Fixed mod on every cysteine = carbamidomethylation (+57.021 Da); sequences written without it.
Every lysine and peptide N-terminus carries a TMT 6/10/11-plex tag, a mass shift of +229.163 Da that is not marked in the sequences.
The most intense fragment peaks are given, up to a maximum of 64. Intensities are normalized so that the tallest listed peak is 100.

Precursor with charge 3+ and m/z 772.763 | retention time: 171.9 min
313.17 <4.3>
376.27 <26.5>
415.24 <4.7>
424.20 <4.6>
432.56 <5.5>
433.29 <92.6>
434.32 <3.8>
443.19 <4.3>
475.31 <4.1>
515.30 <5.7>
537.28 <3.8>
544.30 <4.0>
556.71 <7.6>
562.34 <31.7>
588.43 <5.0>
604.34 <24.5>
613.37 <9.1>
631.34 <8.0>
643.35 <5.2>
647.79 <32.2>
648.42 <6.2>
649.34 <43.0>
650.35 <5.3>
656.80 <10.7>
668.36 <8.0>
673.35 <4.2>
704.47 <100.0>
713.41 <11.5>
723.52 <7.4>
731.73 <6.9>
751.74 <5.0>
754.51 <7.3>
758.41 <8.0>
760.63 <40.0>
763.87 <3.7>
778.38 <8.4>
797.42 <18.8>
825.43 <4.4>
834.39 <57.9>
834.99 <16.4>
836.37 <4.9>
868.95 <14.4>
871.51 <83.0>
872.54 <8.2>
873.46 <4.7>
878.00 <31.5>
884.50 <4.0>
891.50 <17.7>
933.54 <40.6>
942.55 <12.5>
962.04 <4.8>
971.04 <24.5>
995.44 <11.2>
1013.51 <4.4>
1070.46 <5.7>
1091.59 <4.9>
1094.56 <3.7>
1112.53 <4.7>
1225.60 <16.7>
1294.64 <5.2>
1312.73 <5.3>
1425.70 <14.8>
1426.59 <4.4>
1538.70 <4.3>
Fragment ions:
m/z 376.27: y1
m/z 415.24: y2-H2O
m/z 433.29: y2
m/z 434.32: y2 iso1
m/z 515.30: b3
m/z 556.71: b10 2+
m/z 562.34: y3
m/z 604.34: b11-H2O 2+
m/z 613.37: b11 2+
m/z 631.34: y4-H2O
m/z 643.35: b5
m/z 647.79: b12-H2O 2+
m/z 649.34: y4
m/z 650.35: y4 iso1
m/z 656.80: b12 2+
m/z 704.47: b13-H2O 2+
m/z 713.41: b13 2+
m/z 723.52: y12 2+
m/z 758.41: b6
m/z 778.38: y5
m/z 825.43: b15-H2O 2+
m/z 834.39: b15 2+
m/z 868.95: b16-H2O 2+
m/z 871.51: b7
m/z 872.54: b7 iso1
m/z 878.00: b16 2+
m/z 891.50: y6
m/z 933.54: b17-H2O 2+
m/z 962.04: b18-H2O 2+
m/z 971.04: b18 2+
m/z 1091.59: y8
m/z 1094.56: b10-H2O
m/z 1112.53: b10
m/z 1225.60: b11
m/z 1294.64: b12-H2O
m/z 1312.73: b12
m/z 1425.70: b13
m/z 1426.59: b13 iso1
Interpretation: GEVGADLPGSLSLLESEGK
ID confidence: very high
Also possible: none
Theoretical neutral mass: 2315.2626 Da; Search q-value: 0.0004; Protein match: Treslin (TICRR, Q7Z2Z1); Organism: Homo sapiens; Observed mass: 2315.267 Da

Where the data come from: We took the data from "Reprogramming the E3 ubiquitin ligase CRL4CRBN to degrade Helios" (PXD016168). This one is from Homo sapiens. Recorded for this sample: run type: fraction series; strain: Jurkat; material: cells; health: T-cell acute lymphoblastic leukemia cell line; time: 4 hours; tmt channels: vehicle (DMSO) x3, ALV1 1 µM, ALV2 1 µM; fraction: 2. Cleaved with trypsin. How were the spectra acquired? On Orbitrap Fusion Lumos, using CID. Low-resolution MS/MS; allow 0.5 m/z on fragment masses.